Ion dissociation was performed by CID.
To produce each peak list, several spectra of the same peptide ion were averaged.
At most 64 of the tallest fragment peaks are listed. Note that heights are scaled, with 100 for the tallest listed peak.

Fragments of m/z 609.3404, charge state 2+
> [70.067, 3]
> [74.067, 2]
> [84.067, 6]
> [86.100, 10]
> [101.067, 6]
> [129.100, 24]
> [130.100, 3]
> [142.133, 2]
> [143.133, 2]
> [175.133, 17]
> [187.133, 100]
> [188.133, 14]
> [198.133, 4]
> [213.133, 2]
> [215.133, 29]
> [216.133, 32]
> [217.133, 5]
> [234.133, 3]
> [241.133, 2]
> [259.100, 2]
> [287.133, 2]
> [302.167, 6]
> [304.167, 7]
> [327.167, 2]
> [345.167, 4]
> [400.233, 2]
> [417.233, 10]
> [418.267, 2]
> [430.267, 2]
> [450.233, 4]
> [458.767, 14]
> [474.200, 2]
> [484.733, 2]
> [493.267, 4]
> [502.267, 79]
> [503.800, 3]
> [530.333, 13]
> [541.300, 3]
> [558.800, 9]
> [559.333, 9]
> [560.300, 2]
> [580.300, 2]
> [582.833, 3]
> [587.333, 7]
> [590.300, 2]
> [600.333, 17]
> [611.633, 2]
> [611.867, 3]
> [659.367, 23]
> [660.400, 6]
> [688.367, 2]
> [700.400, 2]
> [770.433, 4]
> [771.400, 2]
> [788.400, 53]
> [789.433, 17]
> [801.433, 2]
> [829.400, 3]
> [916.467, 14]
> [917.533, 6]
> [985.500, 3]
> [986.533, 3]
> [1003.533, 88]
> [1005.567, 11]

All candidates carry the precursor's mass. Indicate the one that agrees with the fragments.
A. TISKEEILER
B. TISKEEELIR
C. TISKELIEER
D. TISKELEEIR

Candidate A.

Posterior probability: 99%
Peak annotations: 304.167 (y2+) | 417.233 (y3+) | 530.333 (y4+) | 659.367 (y5+) | 788.400 (y6+) | 916.467 (y7+) | 458.767 (y7++) | 1003.533 (y8+) | 502.267 (y8++) | 558.800 (y9++) | 215.133 (b2+) | 302.167 (b3+) | 430.267 (b4+) | 688.367 (b6+) | 801.433 (b7+) | 287.133 (y2-NH3+) | 400.233 (y3-NH3+) | 770.433 (y6-H2O+) | 771.400 (y6-NH3+) | 450.233 (y7-NH3++) | 985.500 (y8-H2O+) | 986.533 (y8-NH3+) | 493.267 (y8-H2O++) | 541.300 (b5-H2O+) | 600.333 (parent-H2O++) | 216.133 (internal-SK) | 217.133 (internal-SK isotope)